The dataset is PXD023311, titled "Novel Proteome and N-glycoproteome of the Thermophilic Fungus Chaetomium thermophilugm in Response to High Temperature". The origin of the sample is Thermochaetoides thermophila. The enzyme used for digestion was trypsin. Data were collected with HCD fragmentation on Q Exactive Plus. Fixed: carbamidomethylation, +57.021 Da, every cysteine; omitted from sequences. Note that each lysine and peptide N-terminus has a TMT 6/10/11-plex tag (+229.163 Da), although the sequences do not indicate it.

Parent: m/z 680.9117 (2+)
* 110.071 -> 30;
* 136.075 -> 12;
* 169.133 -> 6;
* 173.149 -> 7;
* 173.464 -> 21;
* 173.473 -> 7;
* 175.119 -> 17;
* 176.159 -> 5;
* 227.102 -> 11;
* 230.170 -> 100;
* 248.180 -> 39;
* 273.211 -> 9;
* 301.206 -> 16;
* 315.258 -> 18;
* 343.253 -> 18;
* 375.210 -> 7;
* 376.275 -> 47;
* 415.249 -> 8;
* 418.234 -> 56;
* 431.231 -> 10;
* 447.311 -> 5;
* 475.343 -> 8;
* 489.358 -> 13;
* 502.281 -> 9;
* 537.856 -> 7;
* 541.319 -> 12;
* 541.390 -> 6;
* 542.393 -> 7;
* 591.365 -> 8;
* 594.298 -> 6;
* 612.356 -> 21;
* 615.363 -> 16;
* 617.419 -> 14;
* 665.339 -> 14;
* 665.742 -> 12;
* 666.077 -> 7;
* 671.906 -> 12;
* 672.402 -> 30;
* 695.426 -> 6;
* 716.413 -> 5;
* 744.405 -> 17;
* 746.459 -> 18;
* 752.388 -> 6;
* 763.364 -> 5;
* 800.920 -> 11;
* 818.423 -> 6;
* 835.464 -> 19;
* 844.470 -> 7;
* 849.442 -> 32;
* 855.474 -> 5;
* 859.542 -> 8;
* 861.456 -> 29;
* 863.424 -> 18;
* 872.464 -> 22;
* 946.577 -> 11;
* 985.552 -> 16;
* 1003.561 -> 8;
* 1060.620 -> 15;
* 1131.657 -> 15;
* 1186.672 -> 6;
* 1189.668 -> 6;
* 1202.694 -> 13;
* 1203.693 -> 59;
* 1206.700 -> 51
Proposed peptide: ANSLEQLK [0.99]
Modifications: only the fixed ones; Formula: C54[13C]8H107N13[15N]2O18; Monoisotopic mass: 1359.8128 Da; Precursor error: -2.9 ppm; Backbone bonds with an ion: 7 of 7; Protein match: Transaldolase (CTHT_0013420, G0S1F6); Residues: 2-9; Measured neutral mass: 1359.809 Da
Peak identities: 230.17 intact tag | 273.21 a1 | 301.21 b1 | 376.28 y1 | 415.25 b2 | 489.36 y2 | 502.28 b3 | 615.36 b4 | 617.42 y3 | 671.91 prec-H2O++ | 672.40 prec-NH3++ | 716.41 a5 | 744.41 b5 | 746.46 y4 | 844.47 a6 | 859.54 y5 | 872.46 b6 | 946.58 y6 | 985.55 b7 | 1060.62 y7